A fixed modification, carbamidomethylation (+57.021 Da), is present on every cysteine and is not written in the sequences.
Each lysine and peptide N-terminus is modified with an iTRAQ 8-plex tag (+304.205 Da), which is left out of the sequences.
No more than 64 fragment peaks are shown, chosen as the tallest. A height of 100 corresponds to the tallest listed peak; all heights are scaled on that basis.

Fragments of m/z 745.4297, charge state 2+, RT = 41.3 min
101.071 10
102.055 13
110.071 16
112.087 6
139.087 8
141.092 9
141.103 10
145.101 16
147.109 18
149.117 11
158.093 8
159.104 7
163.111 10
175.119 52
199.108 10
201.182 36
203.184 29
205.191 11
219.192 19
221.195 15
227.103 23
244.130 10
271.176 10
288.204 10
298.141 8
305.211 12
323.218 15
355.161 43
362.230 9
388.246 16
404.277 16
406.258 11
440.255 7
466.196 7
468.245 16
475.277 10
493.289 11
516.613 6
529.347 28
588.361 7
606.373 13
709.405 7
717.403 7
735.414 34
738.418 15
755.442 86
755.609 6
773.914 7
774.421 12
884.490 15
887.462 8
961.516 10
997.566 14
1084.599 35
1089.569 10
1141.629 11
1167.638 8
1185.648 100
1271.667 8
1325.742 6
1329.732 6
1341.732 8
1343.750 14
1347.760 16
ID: TSLEPEQILR 0.99
Mods: only the fixed ones | Explained intensity: 59% | Bonds covered: 8 of 9 | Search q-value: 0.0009 | Protein's organism: Capra hircus | Precursor neutral mass: 1488.845 Da | Order taken from the database: P5-E6
Fragment annotation: 101.071 Imm-Q, 102.055 Imm-E, 112.087 Imm-R-NH3, 158.093 y1-NH3, 175.119 y1, 199.108 int. EP-CO, 227.103 int. EP, 271.176 y2-NH3, 288.204 y2, 305.211 intact tag, 355.161 int. PEQ, 406.258 b1, 468.245 int. PEQI, 475.277 b2-H2O, 493.289 b2, 529.347 y4, 588.361 b3-H2O, 606.373 b3, 717.403 b4-H2O, 735.414 b4, 738.418 y6-NH3, 755.442 y6, 884.490 y7, 961.516 b6, 997.566 y8, 1084.599 y9, 1089.569 b7, 1185.648 b8-NH3

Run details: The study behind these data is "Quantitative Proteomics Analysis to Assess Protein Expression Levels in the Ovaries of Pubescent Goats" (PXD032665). The biological source of the sample is Capra hircus. Experimental condition: strain: Anhui white goat; material: ovary; itraq mix: prepubertal and pubertal ovaries. Protease for the digest: trypsin. Spectra from Q Exactive HF.